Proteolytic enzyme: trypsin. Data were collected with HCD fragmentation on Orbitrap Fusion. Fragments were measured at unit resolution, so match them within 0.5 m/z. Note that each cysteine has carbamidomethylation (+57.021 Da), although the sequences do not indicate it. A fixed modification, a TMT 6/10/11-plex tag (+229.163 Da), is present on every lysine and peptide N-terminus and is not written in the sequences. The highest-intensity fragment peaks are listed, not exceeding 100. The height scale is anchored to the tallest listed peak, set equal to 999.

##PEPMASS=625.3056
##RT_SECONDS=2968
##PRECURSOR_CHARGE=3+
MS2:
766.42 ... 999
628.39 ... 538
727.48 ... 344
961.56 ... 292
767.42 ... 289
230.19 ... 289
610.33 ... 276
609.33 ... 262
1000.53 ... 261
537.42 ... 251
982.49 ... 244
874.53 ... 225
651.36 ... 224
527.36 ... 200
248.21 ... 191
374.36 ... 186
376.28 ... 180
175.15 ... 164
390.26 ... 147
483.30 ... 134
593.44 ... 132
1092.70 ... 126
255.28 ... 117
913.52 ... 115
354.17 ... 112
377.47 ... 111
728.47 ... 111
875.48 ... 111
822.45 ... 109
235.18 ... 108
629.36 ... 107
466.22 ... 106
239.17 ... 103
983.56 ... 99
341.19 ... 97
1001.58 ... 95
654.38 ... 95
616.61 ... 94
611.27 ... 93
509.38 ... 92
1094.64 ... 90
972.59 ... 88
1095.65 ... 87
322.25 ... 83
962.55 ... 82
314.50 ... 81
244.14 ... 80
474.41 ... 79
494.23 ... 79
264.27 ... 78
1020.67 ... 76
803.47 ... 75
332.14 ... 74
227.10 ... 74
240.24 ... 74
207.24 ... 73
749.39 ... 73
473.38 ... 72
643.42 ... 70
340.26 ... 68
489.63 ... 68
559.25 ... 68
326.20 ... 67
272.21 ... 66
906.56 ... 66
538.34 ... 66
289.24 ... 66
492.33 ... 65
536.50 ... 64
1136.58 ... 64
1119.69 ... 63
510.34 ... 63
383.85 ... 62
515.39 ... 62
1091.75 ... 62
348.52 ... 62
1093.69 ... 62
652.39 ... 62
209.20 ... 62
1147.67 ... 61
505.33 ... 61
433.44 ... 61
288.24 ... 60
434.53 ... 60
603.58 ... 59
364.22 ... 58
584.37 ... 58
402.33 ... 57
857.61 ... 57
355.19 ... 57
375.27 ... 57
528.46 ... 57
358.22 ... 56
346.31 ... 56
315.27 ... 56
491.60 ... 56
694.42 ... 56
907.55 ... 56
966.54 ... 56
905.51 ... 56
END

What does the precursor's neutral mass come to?
First m/z − 1.00728, then × 3: 1872.895 Da.

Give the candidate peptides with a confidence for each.
#1 GSYNDFSFVTHTNR (prob. 99%)

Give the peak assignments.
y1 (175.15); y2 (289.24); y3 (390.26); y4 (527.36); y5 (628.39); y6 (727.48); y7 (874.53); y8 (961.56); b2 (374.36); b3 (537.42); b4 (651.36); b5 (766.42); b6 (913.52); b7 (1000.53); b8 (1147.67); y2-NH3 (272.21); y5-H2O (610.33); b5-NH3 (749.39); b7-H2O (982.49); a2 (346.31); a3 or y4-H2O (509.38); b2 isotope (375.27); y4 isotope (528.46); b3 isotope (538.34); y5-H2O isotope (611.27); y5 isotope (629.36); b4 isotope (652.39); y6 isotope (728.47); b5 isotope (767.42); y7 isotope (875.48); y8 isotope (962.55); b7-H2O isotope (983.56); b7 isotope (1001.58)

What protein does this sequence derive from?
Phosphatidylserine decarboxylase proenzyme, mitochondrial (PISD, Q9UG56), residues 347 to 360.

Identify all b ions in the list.
b2, b3, b4, b5, b6, b7 and b8.

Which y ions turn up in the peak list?
y1, y2, y3, y4, y5, y6, y7 and y8.

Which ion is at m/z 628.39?
The peak at m/z 628.39 comes from y5, that is, the last 5 residues (THTNR), charge 1+.